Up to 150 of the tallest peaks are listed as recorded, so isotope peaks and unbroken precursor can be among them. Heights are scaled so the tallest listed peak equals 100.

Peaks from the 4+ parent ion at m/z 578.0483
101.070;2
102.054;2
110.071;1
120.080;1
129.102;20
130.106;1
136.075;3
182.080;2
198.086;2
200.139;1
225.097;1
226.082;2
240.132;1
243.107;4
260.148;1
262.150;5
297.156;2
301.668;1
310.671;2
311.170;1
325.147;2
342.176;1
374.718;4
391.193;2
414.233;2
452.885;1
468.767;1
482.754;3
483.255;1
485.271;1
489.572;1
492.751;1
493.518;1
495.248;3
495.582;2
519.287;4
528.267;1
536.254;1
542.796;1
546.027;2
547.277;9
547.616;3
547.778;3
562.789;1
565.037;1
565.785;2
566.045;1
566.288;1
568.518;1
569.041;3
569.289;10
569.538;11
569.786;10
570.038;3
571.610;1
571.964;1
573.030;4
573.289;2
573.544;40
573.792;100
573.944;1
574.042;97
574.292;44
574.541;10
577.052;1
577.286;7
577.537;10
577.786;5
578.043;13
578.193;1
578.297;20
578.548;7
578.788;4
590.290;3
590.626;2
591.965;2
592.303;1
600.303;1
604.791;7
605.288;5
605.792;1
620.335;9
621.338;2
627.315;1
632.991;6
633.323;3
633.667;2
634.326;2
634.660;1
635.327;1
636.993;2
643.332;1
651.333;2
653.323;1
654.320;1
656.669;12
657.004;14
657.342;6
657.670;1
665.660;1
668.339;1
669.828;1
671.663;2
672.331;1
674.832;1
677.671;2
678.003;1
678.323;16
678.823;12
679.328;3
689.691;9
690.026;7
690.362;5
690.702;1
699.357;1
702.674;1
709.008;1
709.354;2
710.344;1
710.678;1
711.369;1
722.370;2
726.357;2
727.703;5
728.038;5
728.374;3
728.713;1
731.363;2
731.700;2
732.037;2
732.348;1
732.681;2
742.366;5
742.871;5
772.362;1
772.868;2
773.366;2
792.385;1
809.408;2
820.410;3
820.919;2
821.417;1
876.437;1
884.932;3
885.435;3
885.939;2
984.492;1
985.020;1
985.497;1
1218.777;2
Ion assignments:
- y2, 262.150
- y3, 391.193
- y4, 519.287
- y4^2, 260.148
- y5, 620.335
- y5^2, 310.671
- y6^2, 374.718
- y8^2, 482.754
- y9^2, 547.277
- y10^2, 604.791
- y11^2, 678.323
- y12^2, 742.366
- y12^3, 495.248
- y13^3, 528.267
- y14^2, 820.410
- y15^2, 884.932
- y15^3, 590.290
- y16^3, 632.991
- y17^2, 984.492
- y17^3, 656.669
- y17^4, 492.751
- y18^3, 689.691
- y19^3, 727.703
- b2, 243.107
- b3, 342.176
- y5-H2O^2, 301.668
- b2-H2O, 225.097
- b2-NH3, 226.082
- b3-NH3, 325.147
- b6-NH3, 653.323
- b7-H2O, 709.354
- b7-NH3, 710.344
- b8-NH3, 809.408
- b9-H2O^2, 468.767
- b10-NH3^2, 542.796
- b11-NH3^2, 600.303
- b14-H2O^2, 772.362
- b14-NH3^2, 772.868
- a1, 101.070
- prec-H2O^4, 573.544
- prec-NH3^4, 573.792
- prec^4, 578.043
- int(AK), 200.139
- int(KEGV), 414.233
- immonium E, 102.054
- immonium F, 120.080
- y5^2+i, 311.170
- y8^2+i, 483.255
- y12^3+i, 495.582
- y9^2+i, 547.778
- prec-NH3^4+i, 574.042
- prec-NH3^4+2i, 574.292
- prec-NH3^4+3i, 574.541
- prec^4+i, 578.297
- prec^4+2i, 578.548
- y15^3+i, 590.626
- y10^2+i, 605.288
- y10^2+2i, 605.792
- y5+i, 621.338
- y16^3+i, 633.323
- y17^3+i, 657.004
- y17^3+2i, 657.342
- y17^3+3i, 657.670
- y11^2+i, 678.823
- y11^2+2i, 679.328
- y18^3+i, 690.026
- y18^3+2i, 690.362
- y18^3+3i, 690.702
- y19^3+i, 728.038
- y19^3+2i, 728.374
- y19^3+3i, 728.713
- y12^2+i, 742.871
- b14-NH3^2+i, 773.366
- y15^2+i, 885.435
- y15^2+2i, 885.939
Proposed peptides: {"QNVAKEGVKFDESEKTKESR": 0.99}
PTMs: none | Theoretical neutral mass: 2308.1659 Da | Explained intensity: 76% | Bond coverage: 17 of 19 | Protein match: Endoplasmin (HSP90B1, P14625) | Protein positions: 589-608 | Order not fixed by the main ion series: S13-E14, S19-R20

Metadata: This sample is of Homo sapiens origin. Fragmentation type: HCD.